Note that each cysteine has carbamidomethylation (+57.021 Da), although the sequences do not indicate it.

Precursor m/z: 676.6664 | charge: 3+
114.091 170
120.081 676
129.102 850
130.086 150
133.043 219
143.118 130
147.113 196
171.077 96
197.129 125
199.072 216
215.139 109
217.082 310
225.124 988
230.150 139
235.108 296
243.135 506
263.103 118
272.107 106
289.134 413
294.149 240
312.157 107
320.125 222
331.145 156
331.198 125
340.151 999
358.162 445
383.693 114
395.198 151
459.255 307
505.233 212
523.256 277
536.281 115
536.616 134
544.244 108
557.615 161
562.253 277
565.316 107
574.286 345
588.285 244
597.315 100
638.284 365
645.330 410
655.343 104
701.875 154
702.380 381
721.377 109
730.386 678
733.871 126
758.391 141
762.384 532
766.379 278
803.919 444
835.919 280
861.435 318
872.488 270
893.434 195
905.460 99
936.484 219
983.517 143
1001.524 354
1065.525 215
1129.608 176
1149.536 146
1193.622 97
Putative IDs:
* (fo)-ITDFGLCKEGIKDGATM(ox)K: very likely
Monoisotopic mass: 2026.9704 Da
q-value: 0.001
Protein's organism: Homo sapiens
Observed mass: 2026.977 Da
Order not fixed by the main ion series: I1-T2, L6-C7, G14-A15
Peak assignments: 147.113 (y1); 294.149 (y2); 395.198 (y3); 523.256 (y5); 638.284 (y6); 766.379 (y7); 383.693 (y7^2); 936.484 (y9); 1065.525 (y10); 1193.622 (y11); 597.315 (y11^2); 733.871 (y13^2); 762.384 (y14^2); 835.919 (y15^2); 557.615 (y15^3); 893.434 (y16^2); 243.135 (b2); 358.162 (b3); 505.233 (b4); 562.253 (b5); 1149.536 (b10); 129.102 (y1-H2O); 130.086 (y1-NH3); 230.150 (y2-CH4SO); 331.198 (y3-CH4SO); 459.255 (y5-CH4SO); 574.286 (y6-CH4SO); 702.380 (y7-CH4SO); 872.488 (y9-CH4SO); 1001.524 (y10-CH4SO); 565.316 (y11-CH4SO^2); 701.875 (y13-CH4SO^2); 730.386 (y14-CH4SO^2); 803.919 (y15-CH4SO^2); 861.435 (y16-CH4SO^2); 225.124 (b2-H2O); 340.151 (b3-H2O); 544.244 (b5-H2O); 114.091 (a1); 215.139 (a2); 199.072 (int. TD-H2O); 217.082 (int. TD); 235.108 (int. DF-CO); 263.103 (int. DF); 289.134 (int. CK); 320.125 (int. DFG); 331.145 (int. GLC); 120.081 (immonium F); 133.043 (immonium C(cam))

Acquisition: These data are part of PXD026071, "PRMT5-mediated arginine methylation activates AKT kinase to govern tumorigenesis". Organism(s): Homo sapiens. Sample details: strain: HEK293T; material: cells; genotype: HA-AKT1 overexpression; time: 48 h post transfection; extract: HA immunoprecipitation, AKT1 gel band. The digest was prepared with trypsin. Setup: Orbitrap Fusion Lumos, HCD.